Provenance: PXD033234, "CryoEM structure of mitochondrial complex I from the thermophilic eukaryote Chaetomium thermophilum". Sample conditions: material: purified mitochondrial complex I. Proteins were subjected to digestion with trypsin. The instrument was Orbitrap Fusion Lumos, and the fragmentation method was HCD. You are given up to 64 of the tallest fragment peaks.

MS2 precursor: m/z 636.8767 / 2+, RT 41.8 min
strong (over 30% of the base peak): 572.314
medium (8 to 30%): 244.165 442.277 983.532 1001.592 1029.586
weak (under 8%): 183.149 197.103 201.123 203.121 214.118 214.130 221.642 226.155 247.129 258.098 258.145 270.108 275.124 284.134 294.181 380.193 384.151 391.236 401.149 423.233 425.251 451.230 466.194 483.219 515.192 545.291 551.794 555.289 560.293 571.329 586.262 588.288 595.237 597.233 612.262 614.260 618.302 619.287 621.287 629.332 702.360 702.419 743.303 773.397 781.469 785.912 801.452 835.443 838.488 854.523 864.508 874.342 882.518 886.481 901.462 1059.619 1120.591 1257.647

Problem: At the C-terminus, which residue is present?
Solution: Lysine (K)

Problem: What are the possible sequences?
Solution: GRPFLPLTFPK
ID confidence: 0.99
Next best: nothing close

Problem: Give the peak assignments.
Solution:
- y2, 244.165
- y3, 391.236
- y6, 702.419
- y9, 1059.619
- b2, 214.130
- b5, 571.329
- b7, 781.469
- b8, 882.518
- b9, 1029.586
- y2-H2O, 226.155
- y5-H2O^2, 294.181
- b2-NH3, 197.103
- b8-H2O, 864.508
- a8, 854.523
- a9, 1001.592

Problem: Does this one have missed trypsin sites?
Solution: Zero.

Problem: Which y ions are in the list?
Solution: y2, y3, y6 and y9.

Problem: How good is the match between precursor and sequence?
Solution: By calculation the m/z is 636.8768, which means an error of -0.1 ppm.

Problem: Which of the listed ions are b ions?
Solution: b2, b5, b7, b8 and b9.